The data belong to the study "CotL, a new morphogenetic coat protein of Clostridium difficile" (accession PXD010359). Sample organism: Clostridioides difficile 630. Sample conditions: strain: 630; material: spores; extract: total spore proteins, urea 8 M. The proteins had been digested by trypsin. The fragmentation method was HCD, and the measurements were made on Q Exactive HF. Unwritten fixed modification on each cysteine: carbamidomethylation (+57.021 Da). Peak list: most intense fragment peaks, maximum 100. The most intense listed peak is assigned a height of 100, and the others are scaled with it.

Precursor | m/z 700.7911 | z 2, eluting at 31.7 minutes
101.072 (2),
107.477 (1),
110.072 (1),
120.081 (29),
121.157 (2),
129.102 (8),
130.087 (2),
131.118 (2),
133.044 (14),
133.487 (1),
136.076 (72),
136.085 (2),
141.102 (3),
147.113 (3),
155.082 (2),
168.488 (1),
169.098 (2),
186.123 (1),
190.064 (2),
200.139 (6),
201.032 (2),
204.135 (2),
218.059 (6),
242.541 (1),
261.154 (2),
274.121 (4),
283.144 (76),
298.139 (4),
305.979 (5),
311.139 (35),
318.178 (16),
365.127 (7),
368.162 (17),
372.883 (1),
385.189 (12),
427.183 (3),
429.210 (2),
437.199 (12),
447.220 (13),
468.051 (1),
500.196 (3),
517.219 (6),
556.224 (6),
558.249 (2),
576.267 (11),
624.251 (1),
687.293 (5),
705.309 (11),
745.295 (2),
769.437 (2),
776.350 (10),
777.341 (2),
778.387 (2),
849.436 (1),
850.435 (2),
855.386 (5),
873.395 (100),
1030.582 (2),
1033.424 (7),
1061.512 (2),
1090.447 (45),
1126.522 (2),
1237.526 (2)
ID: YFGCPAEEEGGGK, probability 99%
Modifications: only the fixed ones; Elemental formula: C60H85N15O22S; Error: -2.7 ppm; Share of listed intensity explained: 89%; Protein: Glutamate carboxypeptidase (CD630_08490, Q18A44); Taxon: Clostridioides difficile; Residues whose order the peaks leave open: none
Assigned peaks:
873.395	y9
283.144	a2
136.076	Y immonium
1090.447	y11
311.139	b2
120.081	F immonium
368.162	b3
318.178	y4
133.044	C(cam) immonium
447.220	y5
437.199	y9^2+
705.309	y7
576.267	y6
776.350	y8
129.102	y1-18
1033.424	y10
365.127	FGC internal
517.219	y10^2+
218.059	GC internal
556.224	PAEEE internal
855.386	y9-18
687.293	y7-18
298.139	PAE internal
147.113	y1
427.183	PAEE internal
141.102	PA-28 internal
169.098	PA internal
558.249	y6-18
429.210	y5-18
1237.526	y12
130.087	y1-17
190.064	GC-28 internal
261.154	y3
204.135	y2
186.123	y2-18